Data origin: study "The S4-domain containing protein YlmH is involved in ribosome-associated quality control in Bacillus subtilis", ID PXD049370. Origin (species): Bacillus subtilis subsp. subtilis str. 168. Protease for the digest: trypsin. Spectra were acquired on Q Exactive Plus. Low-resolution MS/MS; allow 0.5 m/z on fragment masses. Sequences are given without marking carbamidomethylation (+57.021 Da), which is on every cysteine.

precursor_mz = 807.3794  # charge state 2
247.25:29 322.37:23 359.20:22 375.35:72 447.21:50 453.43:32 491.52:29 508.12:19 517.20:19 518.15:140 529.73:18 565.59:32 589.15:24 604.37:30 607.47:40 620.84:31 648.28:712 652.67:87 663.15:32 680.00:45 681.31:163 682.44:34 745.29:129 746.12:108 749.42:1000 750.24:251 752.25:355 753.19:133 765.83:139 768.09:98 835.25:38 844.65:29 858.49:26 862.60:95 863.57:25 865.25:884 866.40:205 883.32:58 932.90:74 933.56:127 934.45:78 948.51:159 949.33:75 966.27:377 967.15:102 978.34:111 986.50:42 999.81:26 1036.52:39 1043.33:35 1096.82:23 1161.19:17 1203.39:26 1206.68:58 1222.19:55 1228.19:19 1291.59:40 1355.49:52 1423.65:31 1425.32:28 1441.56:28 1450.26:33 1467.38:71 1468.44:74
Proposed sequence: [Gln->pyro-Glu]-QM[Oxidation]DSGYALTPQYIK
Chance of being right: 99%
PTMs: cyclisation to pyroglutamate on the N-terminus and oxidation on M2 | Calculated monoisotopic mass: 1612.7443 Da | Explained intensity: 69% | Bond coverage: 6 of 13 | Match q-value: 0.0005
What each peak is: b5 = 518.15, y11++ = 620.84, y5 = 648.28, b6-H2O = 663.15, b6 = 681.31, b6 iso1 = 682.44, y6 = 749.42, y6 iso1 = 750.24, b7 = 752.25, b7 iso1 = 753.19, y7 = 862.60, y7 iso1 = 863.57, b8 = 865.25, b8 iso1 = 866.40, y8 = 933.56, y8 iso1 = 934.45, b9-H2O = 948.51, b9 = 966.27, b9 iso1 = 967.15